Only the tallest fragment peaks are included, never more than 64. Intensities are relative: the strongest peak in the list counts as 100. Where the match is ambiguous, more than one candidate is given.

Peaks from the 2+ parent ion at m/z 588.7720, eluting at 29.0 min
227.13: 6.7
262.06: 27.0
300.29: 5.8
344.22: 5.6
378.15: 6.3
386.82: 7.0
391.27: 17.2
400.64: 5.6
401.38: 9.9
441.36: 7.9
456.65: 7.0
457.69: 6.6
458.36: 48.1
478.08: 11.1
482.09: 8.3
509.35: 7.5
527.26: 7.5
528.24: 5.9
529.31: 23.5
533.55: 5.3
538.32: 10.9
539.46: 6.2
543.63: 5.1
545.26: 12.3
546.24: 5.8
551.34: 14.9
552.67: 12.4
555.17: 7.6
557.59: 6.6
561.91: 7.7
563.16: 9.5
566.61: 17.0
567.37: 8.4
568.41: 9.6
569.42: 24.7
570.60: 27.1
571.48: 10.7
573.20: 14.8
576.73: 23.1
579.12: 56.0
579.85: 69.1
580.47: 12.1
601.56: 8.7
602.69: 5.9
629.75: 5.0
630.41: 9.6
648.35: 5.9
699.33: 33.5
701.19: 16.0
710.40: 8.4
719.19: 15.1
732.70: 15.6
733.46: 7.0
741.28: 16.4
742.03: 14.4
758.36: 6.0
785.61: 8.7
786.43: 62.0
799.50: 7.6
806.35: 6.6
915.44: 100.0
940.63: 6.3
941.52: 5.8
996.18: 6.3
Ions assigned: 262.06: b2, 344.22: y2, 458.36: y4 or y9^2, 478.08: b4, 529.31: y5, 538.32: y10^2, 573.20: b5-H2O, 579.85: parent-H2O^2, 648.35: b6, 699.33: y7, 701.19: b7-H2O, 719.19: b7, 758.36: b8-H2O, 786.43: y8, 915.44: y9
Match: TC[+57.0215]ESLGAGGYR[+6.0201]
Match confidence: 0.99
Modifications: carbamidomethylation on C2 and a heavy SILAC label on R11
Chemical formula: C41[13C]6H75N15O18S
Calculated monoisotopic mass: 1175.5337 Da
Precursor mass error: -3.6 ppm
Intensity explained: 46%

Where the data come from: Derived from Mus musculus. Conditions of this sample: strain: TtT/GF; material: cultured cells; silac mix: vehicle (light) and TGFβ (heavy); fraction: fraction 9. Cleaved with trypsin. Mass spectrometer used: LTQ Orbitrap. The fragment scans are low resolution (about ±0.5 m/z).